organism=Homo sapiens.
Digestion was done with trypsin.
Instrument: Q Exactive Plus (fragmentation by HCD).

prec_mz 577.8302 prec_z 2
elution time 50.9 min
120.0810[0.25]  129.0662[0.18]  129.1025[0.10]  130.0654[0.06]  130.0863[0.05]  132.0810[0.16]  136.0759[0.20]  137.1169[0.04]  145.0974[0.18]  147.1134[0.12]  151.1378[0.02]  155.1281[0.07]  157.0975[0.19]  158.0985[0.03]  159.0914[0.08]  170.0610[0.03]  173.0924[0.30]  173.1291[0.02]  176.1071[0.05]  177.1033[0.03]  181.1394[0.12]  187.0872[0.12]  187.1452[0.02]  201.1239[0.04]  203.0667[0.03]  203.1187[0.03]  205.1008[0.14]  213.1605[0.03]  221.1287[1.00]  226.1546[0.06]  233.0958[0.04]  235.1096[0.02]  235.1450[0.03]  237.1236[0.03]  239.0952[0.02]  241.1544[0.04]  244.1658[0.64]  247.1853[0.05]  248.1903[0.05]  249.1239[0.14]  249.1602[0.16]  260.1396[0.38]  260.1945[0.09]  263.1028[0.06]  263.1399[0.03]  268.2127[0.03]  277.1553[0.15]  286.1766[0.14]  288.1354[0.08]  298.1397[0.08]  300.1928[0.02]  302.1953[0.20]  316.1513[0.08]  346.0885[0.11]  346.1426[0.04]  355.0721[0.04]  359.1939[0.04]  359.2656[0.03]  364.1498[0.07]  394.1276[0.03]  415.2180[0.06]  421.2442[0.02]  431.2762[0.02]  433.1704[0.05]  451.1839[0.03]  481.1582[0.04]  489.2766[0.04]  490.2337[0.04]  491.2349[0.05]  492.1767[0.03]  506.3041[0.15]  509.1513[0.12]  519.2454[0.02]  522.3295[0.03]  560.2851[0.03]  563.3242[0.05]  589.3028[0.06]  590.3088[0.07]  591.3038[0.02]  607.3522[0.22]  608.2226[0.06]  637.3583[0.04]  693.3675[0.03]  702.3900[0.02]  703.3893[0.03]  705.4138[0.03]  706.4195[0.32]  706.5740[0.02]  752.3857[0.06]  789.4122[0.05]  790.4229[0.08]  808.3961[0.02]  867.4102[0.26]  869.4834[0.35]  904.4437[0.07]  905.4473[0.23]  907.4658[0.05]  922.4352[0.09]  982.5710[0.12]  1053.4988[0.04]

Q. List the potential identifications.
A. TALYVTPLDR(+6.02)
Confidence: 0.99

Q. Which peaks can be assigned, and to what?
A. 136.0759 is Y immonium; 145.0974 is a2; 173.0924 is b2; 181.1394 is y1; 286.1766 is b3; 489.2766 is y4-17; 506.3041 is y4; 607.3522 is y5; 706.4195 is y6; 869.4834 is y7; 982.5710 is y8

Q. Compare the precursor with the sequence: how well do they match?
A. Referenced to the computed m/z of 577.8292, the error is +1.7 ppm.